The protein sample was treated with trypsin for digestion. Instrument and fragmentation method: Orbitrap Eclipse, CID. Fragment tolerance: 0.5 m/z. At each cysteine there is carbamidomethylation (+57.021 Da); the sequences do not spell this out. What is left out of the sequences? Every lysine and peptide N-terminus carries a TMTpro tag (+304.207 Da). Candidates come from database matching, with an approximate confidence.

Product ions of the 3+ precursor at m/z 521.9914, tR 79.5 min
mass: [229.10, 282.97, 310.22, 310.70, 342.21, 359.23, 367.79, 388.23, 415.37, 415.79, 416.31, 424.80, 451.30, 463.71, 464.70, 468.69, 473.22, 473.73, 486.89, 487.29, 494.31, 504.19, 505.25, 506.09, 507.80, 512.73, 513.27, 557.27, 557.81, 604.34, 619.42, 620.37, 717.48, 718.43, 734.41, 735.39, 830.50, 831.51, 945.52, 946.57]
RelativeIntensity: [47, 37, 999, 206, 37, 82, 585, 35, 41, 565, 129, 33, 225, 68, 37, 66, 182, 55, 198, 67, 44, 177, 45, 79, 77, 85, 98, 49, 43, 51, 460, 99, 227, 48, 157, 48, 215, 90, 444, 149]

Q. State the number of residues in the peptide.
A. Length: 9 residues.

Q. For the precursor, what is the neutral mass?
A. 1562.952 Da, i.e. (m/z − 1.00728) × 3.

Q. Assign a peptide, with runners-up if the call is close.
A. GLELIDPAK - 0.99

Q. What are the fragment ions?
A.
| m/z | ion |
|---|---|
| 310.22 | y3++ |
| 367.79 | y4++ |
| 415.37 | y5-H2O++ |
| 415.79 | b5++ |
| 451.30 | y1+ |
| 473.22 | b6++ |
| 512.73 | b7-H2O++ |
| 557.27 | b8++ |
| 604.34 | b3+ |
| 619.42 | y3+ |
| 620.37 | y3+ isotope |
| 717.48 | b4+ |
| 718.43 | b4+ isotope |
| 734.41 | y4+ |
| 735.39 | y4+ isotope |
| 830.50 | b5+ |
| 831.51 | b5+ isotope |
| 945.52 | b6+ |
| 946.57 | b6+ isotope |

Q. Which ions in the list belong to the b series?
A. b3, b4, b5, b6 and b8.

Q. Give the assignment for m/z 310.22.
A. The m/z 310.22 peak is y3++, meaning the last 3 residues (PAK), charge 2+.

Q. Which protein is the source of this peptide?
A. Diaminobutyrate-pyruvate transaminase & L-2,4-diaminobutyrate decarboxylase (KY5_6408c, A0A291QIU2), residues 48 to 56.